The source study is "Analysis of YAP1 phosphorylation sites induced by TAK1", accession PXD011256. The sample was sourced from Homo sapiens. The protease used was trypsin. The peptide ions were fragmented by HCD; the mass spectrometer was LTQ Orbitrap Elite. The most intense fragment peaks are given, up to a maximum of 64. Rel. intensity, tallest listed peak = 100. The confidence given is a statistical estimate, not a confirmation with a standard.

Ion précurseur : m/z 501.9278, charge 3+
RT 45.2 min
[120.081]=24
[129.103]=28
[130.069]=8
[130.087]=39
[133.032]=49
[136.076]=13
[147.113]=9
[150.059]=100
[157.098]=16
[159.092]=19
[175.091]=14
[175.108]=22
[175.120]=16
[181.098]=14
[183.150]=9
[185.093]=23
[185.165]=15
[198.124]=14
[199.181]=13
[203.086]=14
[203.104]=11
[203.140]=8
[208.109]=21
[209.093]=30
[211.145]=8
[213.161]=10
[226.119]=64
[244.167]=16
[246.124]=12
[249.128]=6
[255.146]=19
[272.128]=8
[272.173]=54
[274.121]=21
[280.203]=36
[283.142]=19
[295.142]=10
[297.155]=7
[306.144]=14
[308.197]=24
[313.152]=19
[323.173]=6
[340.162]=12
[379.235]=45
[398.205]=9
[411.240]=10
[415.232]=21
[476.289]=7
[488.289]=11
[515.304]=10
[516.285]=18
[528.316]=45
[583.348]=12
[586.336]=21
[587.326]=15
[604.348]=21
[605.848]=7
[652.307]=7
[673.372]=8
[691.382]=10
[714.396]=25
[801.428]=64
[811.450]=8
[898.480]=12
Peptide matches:
  QPPPLAPQSPQGGVM: high, 90%
Modified residues: none; Monoisotopic mass: 1502.7551 Da; Backbone bonds with an ion: 5 of 14; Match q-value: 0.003; Source protein: Transcriptional coactivator YAP1 (YAP1, P46937); Location: 281-295; Species: Homo sapiens; Residues whose order the peaks leave open: Q1-P2, P4-A6, P7-G13
Fragment matches:
[120.081]=24 = ?
[129.103]=28 = ?
[130.069]=8 = ?
[130.087]=39 = ?
[133.032]=49 = ?
[136.076]=13 = ?
[147.113]=9 = ?
[150.059]=100 = y1
[157.098]=16 = ?
[159.092]=19 = ?
[175.091]=14 = ?
[175.108]=22 = ?
[175.120]=16 = ?
[181.098]=14 = ?
[183.150]=9 = ?
[185.093]=23 = ?
[185.165]=15 = ?
[198.124]=14 = a2
[199.181]=13 = ?
[203.086]=14 = ?
[203.104]=11 = ?
[203.140]=8 = ?
[208.109]=21 = b2-H2O
[209.093]=30 = b2-NH3
[211.145]=8 = ?
[213.161]=10 = ?
[226.119]=64 = b2
[244.167]=16 = ?
[246.124]=12 = ?
[249.128]=6 = y2
[255.146]=19 = ?
[272.128]=8 = ?
[272.173]=54 = ?
[274.121]=21 = ?
[280.203]=36 = ?
[283.142]=19 = internal PQG
[295.142]=10 = internal PQS-H2O
[297.155]=7 = internal APQ
[306.144]=14 = ?
[308.197]=24 = internal PPL
[313.152]=19 = internal PQS
[323.173]=6 = b3
[340.162]=12 = internal PQGG
[379.235]=45 = internal PPLA
[398.205]=9 = ?
[411.240]=10 = ?
[415.232]=21 = ?
[476.289]=7 = internal PPPLA
[488.289]=11 = ?
[515.304]=10 = b5-H2O
[516.285]=18 = b5-NH3
[528.316]=45 = ?
[583.348]=12 = ?
[586.336]=21 = b6-H2O
[587.326]=15 = b6-NH3
[604.348]=21 = b6
[605.848]=7 = ?
[652.307]=7 = ?
[673.372]=8 = ?
[691.382]=10 = ?
[714.396]=25 = ?
[801.428]=64 = ?
[811.450]=8 = b8-H2O
[898.480]=12 = b9-H2O